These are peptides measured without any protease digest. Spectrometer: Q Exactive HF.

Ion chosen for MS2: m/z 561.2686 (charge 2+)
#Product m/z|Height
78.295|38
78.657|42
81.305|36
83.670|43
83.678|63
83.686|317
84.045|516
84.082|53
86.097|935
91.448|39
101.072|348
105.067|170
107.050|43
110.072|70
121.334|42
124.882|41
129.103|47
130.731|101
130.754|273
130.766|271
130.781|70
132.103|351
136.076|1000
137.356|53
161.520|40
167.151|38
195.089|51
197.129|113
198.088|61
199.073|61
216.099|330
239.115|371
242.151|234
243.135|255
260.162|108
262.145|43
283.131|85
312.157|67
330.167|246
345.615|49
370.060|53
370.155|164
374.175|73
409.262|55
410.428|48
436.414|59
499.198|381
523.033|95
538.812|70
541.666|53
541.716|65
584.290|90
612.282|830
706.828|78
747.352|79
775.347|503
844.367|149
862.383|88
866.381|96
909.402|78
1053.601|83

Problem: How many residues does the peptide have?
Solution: 9 residues in total.

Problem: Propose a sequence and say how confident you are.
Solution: THMELYSQL (prob. 0.99)

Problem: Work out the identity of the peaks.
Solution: y_1 +L 132.103 | y_2 +Q 260.162 | b_2 +TH 239.115 | b_3 +M 370.155 | b_4 +E 499.198 | b_5 +L 612.282 | b_6 +Y 775.347 | b_7 +S 862.383 | y_2-18 242.151 | y_2-17 243.135 | y_3-17 330.167 | b_7-18 844.367 | a_5 584.290 | a_6 747.352 | int SQ-18 198.088 | int SQ 216.099 | int MEL 374.175 | imm(E-18) 84.045 | imm(L/I) 86.097 | imm(Q) 101.072 | imm(H) 110.072 | imm(Y) 136.076

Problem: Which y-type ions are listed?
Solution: y1 and y2.

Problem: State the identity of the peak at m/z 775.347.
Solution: Ion: b_6. m/z: 775.347. Corresponds to the first 6 residues (THMELY), charge 1+.

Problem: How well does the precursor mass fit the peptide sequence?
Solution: The theoretical m/z is 561.2684, which gives an error of +0.3 ppm.

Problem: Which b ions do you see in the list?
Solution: b2, b3, b4, b5, b6 and b7.